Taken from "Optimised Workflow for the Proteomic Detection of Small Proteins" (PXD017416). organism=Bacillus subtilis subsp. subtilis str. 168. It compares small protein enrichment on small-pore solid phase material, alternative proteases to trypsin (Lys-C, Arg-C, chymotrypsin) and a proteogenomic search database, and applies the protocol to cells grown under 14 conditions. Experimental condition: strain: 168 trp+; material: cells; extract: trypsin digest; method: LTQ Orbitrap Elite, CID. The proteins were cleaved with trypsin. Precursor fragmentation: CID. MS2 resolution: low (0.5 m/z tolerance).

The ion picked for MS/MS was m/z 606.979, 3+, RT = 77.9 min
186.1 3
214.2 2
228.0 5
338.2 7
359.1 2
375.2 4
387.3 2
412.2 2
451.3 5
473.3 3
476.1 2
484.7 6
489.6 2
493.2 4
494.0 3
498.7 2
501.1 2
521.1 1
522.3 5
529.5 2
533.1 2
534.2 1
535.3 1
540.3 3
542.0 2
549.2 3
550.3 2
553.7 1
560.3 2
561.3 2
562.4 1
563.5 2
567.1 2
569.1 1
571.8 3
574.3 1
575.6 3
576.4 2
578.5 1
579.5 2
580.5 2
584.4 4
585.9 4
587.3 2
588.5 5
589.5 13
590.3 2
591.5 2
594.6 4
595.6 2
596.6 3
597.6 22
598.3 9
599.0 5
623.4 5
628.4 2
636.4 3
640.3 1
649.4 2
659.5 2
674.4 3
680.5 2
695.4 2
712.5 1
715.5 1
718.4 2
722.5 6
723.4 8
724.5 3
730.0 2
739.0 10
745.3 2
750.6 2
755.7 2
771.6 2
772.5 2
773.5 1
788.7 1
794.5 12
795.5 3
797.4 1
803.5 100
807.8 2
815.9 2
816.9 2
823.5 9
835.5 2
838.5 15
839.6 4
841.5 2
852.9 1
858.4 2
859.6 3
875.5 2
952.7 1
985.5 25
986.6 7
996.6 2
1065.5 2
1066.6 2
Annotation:
  375.2 y3
  522.3 y4
  623.4 y5
  722.5 y6
  823.5 y7
  596.6 y11++
  674.4 y12++
  739.0 y13++
  803.5 y14++
  214.2 b2
  599.0 b11++
  794.5 y14-H2O++
  186.1 a2
Rank 1: [Carbamidomethyl]-GVEERPDGVTVTFEVK (confidence 80%)
Measured neutral mass: 1817.915 Da